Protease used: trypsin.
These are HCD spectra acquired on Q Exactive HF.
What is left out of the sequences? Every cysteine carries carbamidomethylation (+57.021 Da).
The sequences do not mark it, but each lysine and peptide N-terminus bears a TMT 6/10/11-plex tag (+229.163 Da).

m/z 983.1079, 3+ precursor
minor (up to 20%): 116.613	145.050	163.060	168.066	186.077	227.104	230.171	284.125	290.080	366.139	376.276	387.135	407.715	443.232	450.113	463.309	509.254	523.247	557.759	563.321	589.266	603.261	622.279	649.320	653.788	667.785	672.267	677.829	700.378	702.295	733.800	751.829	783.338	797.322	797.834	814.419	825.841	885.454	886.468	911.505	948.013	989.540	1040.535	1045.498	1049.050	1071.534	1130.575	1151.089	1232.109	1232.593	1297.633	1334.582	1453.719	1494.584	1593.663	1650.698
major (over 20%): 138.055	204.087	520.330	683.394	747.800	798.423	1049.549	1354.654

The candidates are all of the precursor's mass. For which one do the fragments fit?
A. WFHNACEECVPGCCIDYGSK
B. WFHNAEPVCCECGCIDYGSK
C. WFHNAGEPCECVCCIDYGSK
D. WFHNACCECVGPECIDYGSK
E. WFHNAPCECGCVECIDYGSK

The answer is D, WFHNACCECVGPECIDYGSK. How many b and y ions match? 15 for A, 13 for B, 13 for C, 27 for D and 13 for E.

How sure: confident
Assignments: 227.104 [internal PE] | 230.171 [whole tag] | 284.125 [internal GPE] | 290.080 [internal CE] | 376.276 [y1] | 387.135 [internal PEC] | 407.715 [b4^2+] | 443.232 [b5^2+] | 450.113 [internal CCE] | 463.309 [y2] | 520.330 [y3] | 523.247 [b6^2+] | 563.321 [b2] | 603.261 [b7^2+] | 649.320 [y9^2+] | 667.785 [b8^2+] | 677.829 [y10^2+] | 683.394 [y4] | 700.378 [b3] | 747.800 [b9^2+] | 798.423 [y5] | 814.419 [b4] | 825.841 [b11^2+] | 885.454 [b5] | 911.505 [y6] | 1045.498 [b6] | 1071.534 [y7] | 1297.633 [y9] | 1354.654 [y10] | 1453.719 [y11] | 1494.584 [b9] | 1593.663 [b10] | 1650.698 [b11]